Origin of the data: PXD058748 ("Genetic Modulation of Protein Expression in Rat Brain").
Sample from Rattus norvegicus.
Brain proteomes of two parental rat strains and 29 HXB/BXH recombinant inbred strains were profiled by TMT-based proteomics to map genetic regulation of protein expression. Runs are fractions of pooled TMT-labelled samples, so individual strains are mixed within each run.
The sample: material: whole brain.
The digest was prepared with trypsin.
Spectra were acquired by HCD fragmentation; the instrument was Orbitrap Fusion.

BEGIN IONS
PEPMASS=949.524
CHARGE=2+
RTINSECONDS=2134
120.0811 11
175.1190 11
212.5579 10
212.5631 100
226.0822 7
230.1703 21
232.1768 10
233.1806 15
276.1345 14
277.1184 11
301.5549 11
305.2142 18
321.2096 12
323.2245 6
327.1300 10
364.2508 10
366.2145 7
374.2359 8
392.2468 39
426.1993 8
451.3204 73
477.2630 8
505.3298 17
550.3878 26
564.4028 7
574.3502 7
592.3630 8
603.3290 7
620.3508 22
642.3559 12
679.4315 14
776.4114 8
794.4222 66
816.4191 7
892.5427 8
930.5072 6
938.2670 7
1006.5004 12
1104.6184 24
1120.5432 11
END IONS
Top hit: (tmtpro)-SLSSDPDNVEVK(tmtpro) (0.99)
Modifications: a TMTpro tag on the N-terminus and a TMTpro tag on K12
Calculated mass: 1897.0290 Da
Share of listed intensity explained: 52%
Cleavages seen: 9 of 11
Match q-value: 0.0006
From protein: Zinc finger FYVE domain-containing protein 26 (Zfyve26, D4A8G9)
Protein positions: 1167-1178
Species: Rattus norvegicus
Fragment matches:
cleaved tag 305.2142
internal PDN 327.1300
a(1) 364.2508
b(1) 392.2468
internal PDNV 426.1993
y(1) 451.3204
b(2) 505.3298
y(2) 550.3878
b(3)-H2O 574.3502
b(3) 592.3630
y(3) 679.4315
b(5)-H2O 776.4114
b(5) 794.4222
y(5) 892.5427
b(7) 1006.5004
y(7) 1104.6184
b(8) 1120.5432